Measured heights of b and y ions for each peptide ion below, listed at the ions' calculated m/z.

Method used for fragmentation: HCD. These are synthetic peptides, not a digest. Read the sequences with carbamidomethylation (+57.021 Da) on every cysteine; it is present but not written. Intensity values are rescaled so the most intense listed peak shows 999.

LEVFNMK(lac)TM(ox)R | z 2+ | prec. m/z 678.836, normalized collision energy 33
175.119 726 y1
243.134 999 b2
342.202 123 b3
423.202 118 y3
508.239 69 y7++
623.318 152 y4
754.359 155 y5
868.402 303 y6
1015.470 314 y7
1114.538 166 y8

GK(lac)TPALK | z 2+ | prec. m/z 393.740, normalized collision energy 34
147.113 598 y1
214.647 37 y4++
258.145 771 b2
260.197 731 y2
265.171 7 y5++
331.234 366 y3
359.193 333 b3
428.287 997 y4
456.245 9 b4
527.282 20 b5
529.334 999 y5

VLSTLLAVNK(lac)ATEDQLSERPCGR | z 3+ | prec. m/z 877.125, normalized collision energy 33
175.119 183 y1
213.160 999 b2
232.140 76 y2
300.192 140 b3
401.239 124 b4
514.324 264 b5

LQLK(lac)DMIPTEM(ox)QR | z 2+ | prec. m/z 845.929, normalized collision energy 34
175.119 757 y1
242.150 888 b2
303.178 120 y2
355.234 191 b3
450.213 71 y3
777.356 999 y6
801.417 107 b6
890.440 175 y7
1021.481 126 y8
1136.507 277 y9

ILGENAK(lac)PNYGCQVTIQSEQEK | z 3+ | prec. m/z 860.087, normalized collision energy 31
147.113 83 y1
227.175 53 b2
276.155 50 y2
284.197 33 b3
374.677 5 y6++
399.721 22 b7++
404.214 53 y3
413.239 41 b4
431.219 21 y7++
527.282 22 b5
531.277 4 y9++
533.257 36 y4
586.801 52 b10++
595.307 6 y10++
598.320 38 b6
620.289 183 y5
748.347 240 y6
798.436 224 b7
861.431 999 y7
895.488 2 b8
962.479 388 y8
990.970 388 y16++
1009.531 15 b9
1061.547 114 y9
1088.023 10 b19++
1148.031 12 y19++
1172.595 17 b10
1189.606 23 y10
1229.616 14 b11
1389.647 11 b12
1406.658 12 y12
2045.996 4 b18

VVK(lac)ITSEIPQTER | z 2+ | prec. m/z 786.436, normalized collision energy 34
175.119 88 y1
199.144 59 b2
304.162 18 y2
399.260 571 b3
405.209 27 y3
512.344 37 b4
533.268 17 y4
613.392 14 b5
630.321 533 y5
687.367 4 y11++
743.405 187 y6
829.467 12 b7
872.447 119 y7
959.479 312 y8
1060.527 999 y9
1173.611 555 y10
1373.727 156 y11
1472.796 4 y12

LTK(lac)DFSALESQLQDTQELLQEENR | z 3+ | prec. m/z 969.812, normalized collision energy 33
175.119 999 y1
289.162 388 y2
418.204 295 y3
547.247 497 y4
675.306 462 y5
788.390 791 y6
901.474 608 y7
1030.516 543 y8
1259.623 540 y10
1374.650 487 y11
1502.708 455 y12

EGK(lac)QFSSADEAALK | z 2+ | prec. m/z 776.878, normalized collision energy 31
147.113 365 y1
187.071 21 b2
260.197 238 y2
331.234 240 y3
387.187 999 b3
402.271 281 y4
454.211 16 b8++
515.246 114 b4
531.314 270 y5
576.246 1 b10++
646.341 202 y6
647.283 15 b12++
662.314 60 b5
683.846 56 y12++
717.378 295 y7
749.346 7 b6
804.410 475 y8
891.442 999 y9
907.416 2 b8
1022.443 8 b9
1038.510 925 y10
1166.569 334 y11
1222.522 6 b11
1293.559 4 b12
1366.685 16 y12

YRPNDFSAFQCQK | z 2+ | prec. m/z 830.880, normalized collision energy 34
147.113 604 y1
275.171 240 y2
320.172 566 b2
435.202 653 y3
476.220 117 b8++
531.267 133 b4
563.261 225 y4
646.294 663 b5
671.298 234 y11++
781.366 165 y6
793.363 174 b6
868.398 138 y7
880.395 394 b7
951.432 960 b8
1015.467 177 y8
1098.500 839 b9
1226.559 999 b10
1341.589 307 y11
1386.590 139 b11

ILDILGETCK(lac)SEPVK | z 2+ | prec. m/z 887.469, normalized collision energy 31
147.113 297 y1
227.175 237 b2
246.181 20 y2
342.202 999 b3
343.234 277 y3
455.286 273 b4
460.231 20 y7++
472.277 56 y4
559.309 105 y5
754.435 13 b7
759.425 84 y6
764.882 8 b13++
919.455 4 y7
1149.546 2 y9
1206.567 85 y10
1319.651 3 y11
1528.756 3 b13

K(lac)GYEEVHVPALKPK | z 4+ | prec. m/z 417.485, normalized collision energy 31
147.113 500 y1
186.634 9 y3++
244.166 999 y2
258.145 100 b2
297.192 427 y8+++
327.221 375 y6++
330.215 141 y9+++
372.261 143 y3
376.755 56 y7++
421.208 142 b3
432.559 74 b11+++
445.285 196 y8++
458.214 670 b7++
470.598 81 y12+++
475.258 103 b12+++
485.345 233 y4
489.605 74 y13+++
494.819 155 y9++
507.748 240 b8++
550.251 100 b4
556.382 152 y5
559.340 110 y10++
591.793 291 b10++
623.861 485 y11++
648.335 143 b11++
653.434 620 y6
679.293 138 b5
705.393 6 y12++
752.503 123 y7
778.362 59 b6
889.562 9 y8
915.421 34 b7
988.630 16 y9
1014.489 116 b8
1295.663 36 b11

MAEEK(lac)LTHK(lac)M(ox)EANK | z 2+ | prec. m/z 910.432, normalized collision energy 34
147.113 741 y1
203.085 999 b2
261.156 925 y2
332.127 879 b3
332.193 623 y3
461.170 395 b4
461.235 447 y4
608.271 301 y5
661.286 373 b5
774.370 235 b6
808.387 421 y6
809.393 392 y12++
945.446 374 y7
1012.477 390 b8
1046.494 551 y8
1159.578 447 y9
1212.593 461 b9
1488.671 320 b11

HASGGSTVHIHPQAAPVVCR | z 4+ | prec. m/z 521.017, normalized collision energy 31
175.119 116 y1
209.103 486 b2
296.135 36 b3
315.673 836 y5++
335.150 56 y2
351.192 19 y6++
353.157 54 b4
362.181 47 b11+++
417.696 24 b9++
434.218 254 y3
437.218 552 b13+++
460.897 146 b14+++
497.210 122 b6
499.266 276 y9++
533.286 200 y4
542.768 202 b11++
567.795 191 y10++
598.258 66 b7
630.339 999 y5
636.316 96 b19+++
655.323 170 b13++
690.842 111 b14++
692.867 71 y12++
697.326 82 b8
701.376 226 y6
726.361 37 b15++
742.401 26 y13++
772.413 279 y7
792.925 212 y14++
834.385 53 b9
893.462 76 y17++
947.469 52 b10
997.525 134 y9
1134.584 24 y10

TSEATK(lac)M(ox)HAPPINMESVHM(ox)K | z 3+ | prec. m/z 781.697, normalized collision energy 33
147.113 206 y1
189.087 839 b2
294.148 458 y2
318.130 337 b3
389.167 208 b4
431.207 717 y3
487.716 89 b8++
523.235 102 b9++
530.276 102 y4
617.308 319 y5
649.815 677 y11++
746.350 352 y6
753.863 110 y13++
827.381 143 y14++
877.391 234 y7
927.439 592 y15++
974.425 224 b8
977.963 184 y16++
991.434 679 y8
1013.481 162 y17++
1045.462 344 b9
1104.518 168 y9
1201.570 292 y10
1298.623 999 y11
1369.660 135 y12